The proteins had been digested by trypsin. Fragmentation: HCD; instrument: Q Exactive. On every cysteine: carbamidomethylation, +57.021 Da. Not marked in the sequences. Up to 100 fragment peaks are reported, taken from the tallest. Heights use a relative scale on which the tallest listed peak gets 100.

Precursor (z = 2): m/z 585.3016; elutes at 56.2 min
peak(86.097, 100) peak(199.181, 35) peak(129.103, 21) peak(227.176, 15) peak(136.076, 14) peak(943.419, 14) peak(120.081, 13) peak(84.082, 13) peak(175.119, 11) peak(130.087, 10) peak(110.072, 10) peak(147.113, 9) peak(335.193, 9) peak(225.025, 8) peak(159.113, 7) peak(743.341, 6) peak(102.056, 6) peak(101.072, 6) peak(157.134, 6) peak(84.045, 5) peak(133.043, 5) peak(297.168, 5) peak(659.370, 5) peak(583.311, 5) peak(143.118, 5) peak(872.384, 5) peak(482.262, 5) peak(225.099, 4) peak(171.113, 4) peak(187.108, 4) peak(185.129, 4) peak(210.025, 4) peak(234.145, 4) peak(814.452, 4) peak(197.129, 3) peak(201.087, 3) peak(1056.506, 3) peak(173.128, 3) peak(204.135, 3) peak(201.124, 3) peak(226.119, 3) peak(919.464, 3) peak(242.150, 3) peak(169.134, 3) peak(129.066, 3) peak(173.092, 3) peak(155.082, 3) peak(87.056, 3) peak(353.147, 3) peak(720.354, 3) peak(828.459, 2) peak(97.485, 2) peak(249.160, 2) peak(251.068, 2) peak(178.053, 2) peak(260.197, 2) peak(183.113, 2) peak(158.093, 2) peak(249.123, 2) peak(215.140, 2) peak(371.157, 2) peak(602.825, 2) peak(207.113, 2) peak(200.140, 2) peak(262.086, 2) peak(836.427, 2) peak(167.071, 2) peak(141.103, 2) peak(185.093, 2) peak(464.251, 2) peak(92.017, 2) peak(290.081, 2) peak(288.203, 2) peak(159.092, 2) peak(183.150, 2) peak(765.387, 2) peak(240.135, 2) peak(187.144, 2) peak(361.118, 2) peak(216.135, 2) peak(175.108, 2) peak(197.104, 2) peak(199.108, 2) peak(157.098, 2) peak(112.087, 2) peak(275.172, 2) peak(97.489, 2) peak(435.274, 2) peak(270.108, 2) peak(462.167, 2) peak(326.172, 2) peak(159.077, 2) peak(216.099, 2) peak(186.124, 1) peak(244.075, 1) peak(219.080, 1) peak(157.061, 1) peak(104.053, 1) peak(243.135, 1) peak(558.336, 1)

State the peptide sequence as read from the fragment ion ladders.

The precursor ion at m/z 585.3016 carries charge 2+, so its neutral mass is 1168.589 Da.

From the C-terminus, the y series, with water plus one proton (19.018) as its origin:
y1 147.113: +128.095 = K
y2 234.145: +87.032 = S
y3 335.193: +101.048 = T
y4 482.262: +147.069 = F
y5 583.311: +101.049 = T
y6 743.341: +160.030 = C(+57.02)
y7 872.384: +129.043 = E
y8 943.419: +71.035 = A
y9 1056.506: +113.087 = L/I
MH+ minus the last y ion: 113.09 = L/I

ILAECTFTSK, calculated mass 1168.580 Da, is the peptide that was matched. These steps cannot tell L from I.

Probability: 99%
Peak labels: 147.113 y1+, 234.145 y2+, 335.193 y3+, 482.262 y4+, 583.311 y5+, 743.341 y6+, 872.384 y7+, 943.419 y8+, 1056.506 y9+, 227.176 b2+, 129.103 y1-H2O+, 130.087 y1-NH3+, 216.135 y2-H2O+, 464.251 y4-H2O+, 199.181 a2+, 157.134 int LA-CO, 173.092 int AE-CO, 185.129 int LA, 201.087 int AE, 244.075 int CT-H2O, 249.123 int TF, 262.086 int CT, 290.081 int EC, 361.118 int AEC, 462.167 int AECT, 84.045 imm. E-H2O, 84.082 imm. K-NH3, 86.097 imm. L/I, 102.056 imm. E, 120.081 imm. F, 133.043 imm. C(cam)